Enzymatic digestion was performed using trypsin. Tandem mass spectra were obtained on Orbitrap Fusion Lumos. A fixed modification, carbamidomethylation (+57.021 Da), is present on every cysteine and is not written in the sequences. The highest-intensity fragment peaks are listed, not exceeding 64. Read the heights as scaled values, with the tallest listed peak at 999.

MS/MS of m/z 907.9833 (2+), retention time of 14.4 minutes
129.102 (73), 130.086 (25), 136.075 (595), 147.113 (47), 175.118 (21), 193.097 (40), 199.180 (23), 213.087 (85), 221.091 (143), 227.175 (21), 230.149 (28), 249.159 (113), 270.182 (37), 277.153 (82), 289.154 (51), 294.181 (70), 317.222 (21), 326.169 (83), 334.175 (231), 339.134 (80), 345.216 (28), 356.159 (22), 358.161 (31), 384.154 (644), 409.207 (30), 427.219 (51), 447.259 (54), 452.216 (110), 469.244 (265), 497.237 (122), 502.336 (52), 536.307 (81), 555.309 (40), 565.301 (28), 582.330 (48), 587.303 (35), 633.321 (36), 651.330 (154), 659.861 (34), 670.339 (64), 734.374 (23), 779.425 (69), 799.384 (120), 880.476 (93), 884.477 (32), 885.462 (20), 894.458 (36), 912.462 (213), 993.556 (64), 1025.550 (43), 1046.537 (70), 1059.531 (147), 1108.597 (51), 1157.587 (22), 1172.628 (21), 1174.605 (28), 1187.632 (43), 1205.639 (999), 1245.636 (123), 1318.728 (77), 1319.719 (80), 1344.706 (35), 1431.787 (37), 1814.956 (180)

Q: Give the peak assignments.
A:
mz,ion
129.102,y1-H2O
130.086,y1-NH3
136.075,Imm-Y
147.113,y1
193.097,a2
199.180,internal IL-CO
213.087,internal PD
221.091,b2
227.175,internal IL
230.149,internal TK
277.153,y2-NH3
294.181,y2
326.169,internal LPD
334.175,internal GYI
356.159,a3
358.161,internal DEL
384.154,b3
427.219,internal PDIT
447.259,internal GYIL
469.244,a4
497.237,b4
536.307,y4
555.309,internal PDITK
633.321,y5-H2O
651.330,y5
659.861,y11++
670.339,internal PDITKD
779.425,y6
880.476,y7
993.556,y8
1108.597,y9
1187.632,y10-H2O
1205.639,y10
1318.728,y11
1431.787,y12
1814.956,p

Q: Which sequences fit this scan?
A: YGYILPDITKDELFK
Est. probability: 99%

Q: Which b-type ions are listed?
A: b2, b3 and b4.

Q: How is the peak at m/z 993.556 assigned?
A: Identity of m/z 993.556: y8 - the last 8 residues (ITKDELFK), charge 1+.

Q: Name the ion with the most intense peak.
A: The ion y10 accounts for m/z 1205.639: the last 10 residues (PDITKDELFK), charge 1+.